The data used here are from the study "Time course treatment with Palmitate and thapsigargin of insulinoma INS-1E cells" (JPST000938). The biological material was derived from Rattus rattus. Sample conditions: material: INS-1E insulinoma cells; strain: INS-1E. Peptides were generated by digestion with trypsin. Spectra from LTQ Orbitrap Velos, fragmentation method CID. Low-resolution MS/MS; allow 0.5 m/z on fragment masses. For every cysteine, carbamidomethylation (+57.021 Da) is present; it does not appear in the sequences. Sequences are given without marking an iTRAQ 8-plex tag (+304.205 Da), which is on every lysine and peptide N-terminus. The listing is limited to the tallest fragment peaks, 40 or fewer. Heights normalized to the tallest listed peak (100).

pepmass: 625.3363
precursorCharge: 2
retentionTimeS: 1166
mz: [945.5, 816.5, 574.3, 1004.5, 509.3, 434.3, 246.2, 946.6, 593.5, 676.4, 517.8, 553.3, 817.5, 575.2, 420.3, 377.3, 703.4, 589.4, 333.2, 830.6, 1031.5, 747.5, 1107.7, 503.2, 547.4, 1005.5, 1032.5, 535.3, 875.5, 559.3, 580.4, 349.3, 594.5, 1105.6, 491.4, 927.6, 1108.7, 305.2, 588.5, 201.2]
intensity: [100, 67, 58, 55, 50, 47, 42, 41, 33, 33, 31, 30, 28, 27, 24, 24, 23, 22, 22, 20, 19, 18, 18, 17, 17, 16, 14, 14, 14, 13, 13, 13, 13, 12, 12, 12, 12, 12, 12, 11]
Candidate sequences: {"ELEAQEAR": "confident, 99%"}
PTMs: only the fixed ones
Molecular formula: C45[13C]7H88N15[15N]O19
Calculated mass: 1248.6617 Da
Precursor mass error: -2.9 ppm
Protein: RNA polymerase II-associated factor 1 homolog (Paf1, Q4V886)
Protein positions: 360-367
Order taken from the database: A7-R8
Labelled peaks:
y7 816.5
y5 574.3
b6 1004.5
b1 434.3
y2 246.2
b3 676.4
y7 isotope 817.5
y5 isotope 575.2
y6 703.4
b4 747.5
y4 503.2
b2 547.4
b6 isotope 1005.5
b5 875.5